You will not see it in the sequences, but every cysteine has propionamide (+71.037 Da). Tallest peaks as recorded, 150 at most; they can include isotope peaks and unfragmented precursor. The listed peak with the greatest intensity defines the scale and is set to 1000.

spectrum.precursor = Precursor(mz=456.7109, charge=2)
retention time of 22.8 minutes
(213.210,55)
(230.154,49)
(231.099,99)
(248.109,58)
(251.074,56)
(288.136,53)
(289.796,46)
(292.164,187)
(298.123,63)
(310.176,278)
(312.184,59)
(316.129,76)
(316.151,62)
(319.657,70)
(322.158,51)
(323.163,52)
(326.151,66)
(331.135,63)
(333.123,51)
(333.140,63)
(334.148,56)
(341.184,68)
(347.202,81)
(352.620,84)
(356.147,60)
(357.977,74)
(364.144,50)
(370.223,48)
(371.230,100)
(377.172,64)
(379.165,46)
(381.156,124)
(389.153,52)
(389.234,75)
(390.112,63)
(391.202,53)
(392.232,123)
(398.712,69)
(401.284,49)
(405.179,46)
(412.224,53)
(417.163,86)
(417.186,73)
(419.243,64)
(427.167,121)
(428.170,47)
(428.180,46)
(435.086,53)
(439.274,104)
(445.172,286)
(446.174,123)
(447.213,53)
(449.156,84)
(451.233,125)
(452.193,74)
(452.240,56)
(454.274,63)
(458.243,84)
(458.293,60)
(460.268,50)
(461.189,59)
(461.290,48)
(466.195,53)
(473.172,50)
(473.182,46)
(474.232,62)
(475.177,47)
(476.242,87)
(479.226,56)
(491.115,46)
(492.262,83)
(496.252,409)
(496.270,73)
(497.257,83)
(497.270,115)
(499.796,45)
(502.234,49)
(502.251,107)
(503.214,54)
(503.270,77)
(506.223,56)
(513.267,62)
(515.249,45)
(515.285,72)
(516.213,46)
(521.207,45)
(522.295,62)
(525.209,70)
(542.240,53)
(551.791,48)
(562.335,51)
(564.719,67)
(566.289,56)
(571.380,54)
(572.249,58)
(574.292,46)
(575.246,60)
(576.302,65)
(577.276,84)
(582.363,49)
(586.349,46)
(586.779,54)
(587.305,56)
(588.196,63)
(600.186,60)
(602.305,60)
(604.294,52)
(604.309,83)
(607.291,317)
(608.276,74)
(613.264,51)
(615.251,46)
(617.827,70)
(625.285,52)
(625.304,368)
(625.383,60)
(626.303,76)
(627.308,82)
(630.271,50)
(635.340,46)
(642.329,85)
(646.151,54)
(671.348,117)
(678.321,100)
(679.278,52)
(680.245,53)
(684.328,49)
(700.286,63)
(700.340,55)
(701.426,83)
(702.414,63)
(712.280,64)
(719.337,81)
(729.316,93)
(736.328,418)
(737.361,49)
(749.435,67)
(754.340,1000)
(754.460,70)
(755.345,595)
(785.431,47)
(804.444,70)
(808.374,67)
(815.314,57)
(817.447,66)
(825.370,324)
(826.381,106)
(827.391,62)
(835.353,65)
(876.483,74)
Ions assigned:
- y2, 310.176
- y3, 496.252
- y4, 625.304
- y5, 754.340
- y6, 825.370
- b4, 417.163
- y2-H2O, 292.164
- y3-NH3, 479.226
- y4-H2O, 607.291
- y4-NH3, 608.276
- y5-H2O, 736.328
- internal-EEW, 445.172
- internal-EEW iso1, 446.174
- y3 iso1, 497.257
- y4 iso1, 626.303
- y5 iso1, 755.345
Call: SAEEWYK
Confidence: confident
Modified residues: none
Molecular formula: C42H57N9O14
Monoisotopic mass: 911.4025 Da
Precursor mass error: +5.2 ppm
Explained intensity: 35%
Bond coverage: 5 of 6
Protein match: Alpha-internexin (INA, Q16352)
Position in protein: 282-288
Neutral mass: 911.407 Da
Cleavage: one end was not made by the enzyme

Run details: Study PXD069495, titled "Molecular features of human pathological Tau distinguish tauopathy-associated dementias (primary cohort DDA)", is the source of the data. Organism(s): Homo sapiens. Conditions of this sample: material: cerebral cortex; clinical group: Alzheimer disease; extract: sarkosyl-insoluble fraction. Proteins were subjected to digestion with trypsin. Data were collected on timsTOF Pro.